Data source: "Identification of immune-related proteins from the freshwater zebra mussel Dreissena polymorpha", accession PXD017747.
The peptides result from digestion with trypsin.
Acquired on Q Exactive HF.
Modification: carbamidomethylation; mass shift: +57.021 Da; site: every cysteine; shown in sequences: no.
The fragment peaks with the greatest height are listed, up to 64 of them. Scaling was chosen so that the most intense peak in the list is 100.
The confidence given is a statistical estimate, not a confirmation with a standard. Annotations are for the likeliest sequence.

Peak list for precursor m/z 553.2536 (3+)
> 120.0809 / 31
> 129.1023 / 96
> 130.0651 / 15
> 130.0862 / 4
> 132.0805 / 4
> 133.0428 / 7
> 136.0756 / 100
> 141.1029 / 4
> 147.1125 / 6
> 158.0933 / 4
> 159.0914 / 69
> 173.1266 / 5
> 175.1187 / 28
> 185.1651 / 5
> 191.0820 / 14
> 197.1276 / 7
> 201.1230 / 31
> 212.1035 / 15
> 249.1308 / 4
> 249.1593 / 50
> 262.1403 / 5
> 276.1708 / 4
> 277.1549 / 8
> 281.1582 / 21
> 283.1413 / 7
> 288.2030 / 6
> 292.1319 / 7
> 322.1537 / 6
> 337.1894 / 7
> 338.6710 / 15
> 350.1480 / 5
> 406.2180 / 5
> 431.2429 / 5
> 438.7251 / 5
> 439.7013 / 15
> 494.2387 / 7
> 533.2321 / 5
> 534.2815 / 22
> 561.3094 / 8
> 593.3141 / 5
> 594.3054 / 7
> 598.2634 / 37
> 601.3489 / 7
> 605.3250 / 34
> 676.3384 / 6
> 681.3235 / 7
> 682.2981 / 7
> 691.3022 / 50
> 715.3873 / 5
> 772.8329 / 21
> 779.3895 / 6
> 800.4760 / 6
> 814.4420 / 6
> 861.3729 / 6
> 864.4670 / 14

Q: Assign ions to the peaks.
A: imm Y 136.0756, y1-NH3+ 158.0933, imm W 159.0914, y1+ 175.1187, a2+ 249.1593, b2+ 277.1549, y4++ 281.1582, internal YW-CO 322.1537, y5++ 338.6710, internal YW 350.1480, y7++ 439.7013, y4+ 561.3094, y10++ 598.2634, y5+ 676.3384, y11-H2O++ 682.2981, y11++ 691.3022, y12++ 772.8329, y7-NH3+ 861.3729

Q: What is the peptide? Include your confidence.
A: IYWSTESDDERTR - very strong

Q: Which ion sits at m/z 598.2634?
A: m/z 598.2634 is assigned as y10++, that is, the last 10 residues (STESDDERTR), charge 2+.

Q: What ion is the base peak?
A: Identity of m/z 136.0756: imm Y - the immonium ion of tyrosine.

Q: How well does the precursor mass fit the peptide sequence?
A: Error in ppm: +0.6 (calculated m/z 553.2533).